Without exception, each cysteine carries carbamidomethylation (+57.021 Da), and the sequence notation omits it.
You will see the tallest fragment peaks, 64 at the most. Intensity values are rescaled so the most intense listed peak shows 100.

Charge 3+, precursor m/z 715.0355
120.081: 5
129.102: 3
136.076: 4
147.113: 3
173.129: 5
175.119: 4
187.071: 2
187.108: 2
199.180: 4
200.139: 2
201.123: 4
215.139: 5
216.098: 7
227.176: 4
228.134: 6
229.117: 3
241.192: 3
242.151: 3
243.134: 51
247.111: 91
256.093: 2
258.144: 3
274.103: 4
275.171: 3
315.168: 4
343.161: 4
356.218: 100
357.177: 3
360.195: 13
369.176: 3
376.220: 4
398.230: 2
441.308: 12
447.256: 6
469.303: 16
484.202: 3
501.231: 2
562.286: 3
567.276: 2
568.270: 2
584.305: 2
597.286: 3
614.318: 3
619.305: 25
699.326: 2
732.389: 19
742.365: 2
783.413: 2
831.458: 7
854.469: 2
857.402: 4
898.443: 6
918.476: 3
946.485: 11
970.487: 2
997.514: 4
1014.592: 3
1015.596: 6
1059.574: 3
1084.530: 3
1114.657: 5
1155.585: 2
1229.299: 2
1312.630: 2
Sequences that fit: {"ADSLNLQDLNLDVIGDATQK": 0.35, "ADSLNLQDLNLDVLGDATQK": 0.30, "ADSLNLQDLNIDVLGDATQK": 0.30}
Precursor neutral mass: 2142.085 Da
Assignments for the first candidate:
y1: 147.113
y2: 275.171
y3: 376.220
y4: 447.256
y5: 562.286
y6: 619.305
y7: 732.389
y8: 831.458
y9: 946.485
y10: 1059.574
b2: 187.071
b3: 274.103
b5: 501.231
b6: 614.318
b8: 857.402
b9: 970.487
b10: 1084.530
b12: 1312.630
y1-H2O: 129.102
y2-NH3: 258.144
b3-H2O: 256.093
b4-H2O: 369.176
b5-NH3: 484.202
b6-NH3: 597.286
internal-SLN: 315.168
internal-DLN: 343.161
internal-LQD: 357.177

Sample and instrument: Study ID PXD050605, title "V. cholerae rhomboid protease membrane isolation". The sample originates from Vibrio cholerae O1 biovar El Tor str. N16961. Recorded for this sample: strain: N16961; material: membrane fraction; fraction: gel band 10. enzyme=trypsin. Spectrometer: Orbitrap Fusion Lumos.